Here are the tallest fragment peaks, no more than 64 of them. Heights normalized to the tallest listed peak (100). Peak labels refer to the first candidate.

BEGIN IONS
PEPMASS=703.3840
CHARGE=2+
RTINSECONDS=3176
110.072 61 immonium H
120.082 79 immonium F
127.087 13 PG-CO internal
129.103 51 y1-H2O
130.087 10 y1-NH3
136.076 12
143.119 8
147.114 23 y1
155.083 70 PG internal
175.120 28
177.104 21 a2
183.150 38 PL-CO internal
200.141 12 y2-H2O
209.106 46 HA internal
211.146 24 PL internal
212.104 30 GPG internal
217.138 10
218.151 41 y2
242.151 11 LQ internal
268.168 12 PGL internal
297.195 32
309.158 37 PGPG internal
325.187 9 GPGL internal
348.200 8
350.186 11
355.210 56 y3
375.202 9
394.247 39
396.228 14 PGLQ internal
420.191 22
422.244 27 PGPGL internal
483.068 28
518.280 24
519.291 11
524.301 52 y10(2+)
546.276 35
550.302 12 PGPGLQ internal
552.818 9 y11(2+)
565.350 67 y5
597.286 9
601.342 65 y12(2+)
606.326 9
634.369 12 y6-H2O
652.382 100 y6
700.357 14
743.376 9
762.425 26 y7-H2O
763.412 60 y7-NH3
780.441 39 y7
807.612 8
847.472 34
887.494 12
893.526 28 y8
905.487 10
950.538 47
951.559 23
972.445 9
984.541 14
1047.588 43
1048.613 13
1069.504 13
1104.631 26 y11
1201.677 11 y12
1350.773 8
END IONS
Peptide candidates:
1) GFPGPGLQSPLHAK 0.99
Modifications: none
Monoisotopic mass: 1404.7514 Da
Mass error: +1.5 ppm
Matched intensity: 68%
Bond coverage: 10 of 13
Taxon: Homo sapiens
Precursor neutral mass: 1404.753 Da
Residues whose order the peaks leave open: G1-F2, P5-G6, P10-L11

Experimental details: This one is from Homo sapiens. Fragmentation was done with HCD.